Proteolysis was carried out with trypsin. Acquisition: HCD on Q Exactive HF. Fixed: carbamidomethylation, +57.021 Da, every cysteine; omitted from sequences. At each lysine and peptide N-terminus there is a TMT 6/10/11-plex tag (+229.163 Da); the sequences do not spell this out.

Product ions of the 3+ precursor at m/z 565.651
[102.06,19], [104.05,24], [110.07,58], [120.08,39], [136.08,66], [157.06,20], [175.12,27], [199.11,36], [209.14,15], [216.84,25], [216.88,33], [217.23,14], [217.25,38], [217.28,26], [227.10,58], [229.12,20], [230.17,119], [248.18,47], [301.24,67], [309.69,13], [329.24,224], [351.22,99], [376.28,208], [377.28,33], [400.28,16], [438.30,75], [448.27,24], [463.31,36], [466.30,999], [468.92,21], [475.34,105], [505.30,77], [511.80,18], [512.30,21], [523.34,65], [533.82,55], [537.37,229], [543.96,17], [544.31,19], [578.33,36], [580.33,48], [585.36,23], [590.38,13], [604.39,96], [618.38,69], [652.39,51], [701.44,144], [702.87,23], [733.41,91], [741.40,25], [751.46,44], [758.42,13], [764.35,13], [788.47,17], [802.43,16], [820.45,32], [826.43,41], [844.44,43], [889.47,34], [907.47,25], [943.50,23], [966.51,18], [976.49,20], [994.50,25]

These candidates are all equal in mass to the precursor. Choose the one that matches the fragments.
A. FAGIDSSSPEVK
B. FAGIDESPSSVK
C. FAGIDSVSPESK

Final answer: A, FAGIDSSSPEVK. Matched b and y ions stand at 13 for A, 6 for B and 7 for C.

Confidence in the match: very strong
Matched peaks: 376.28 -> y1 +K | 475.34 -> y2 +V | 604.39 -> y3 +E | 701.44 -> y4 +P | 351.22 -> y4^2+ | 788.47 -> y5 +S | 448.27 -> b2 +FA | 505.30 -> b3 +G | 618.38 -> b4 +I | 733.41 -> b5 +D | 820.45 -> b6 +S | 907.47 -> b7 +S | 994.50 -> b8 +S | 802.43 -> b6-18 | 889.47 -> b7-18 | 976.49 -> b8-18 | 590.38 -> a4 | 966.51 -> a8 | 102.06 -> immonium E | 120.08 -> immonium F | 230.17 -> intact tag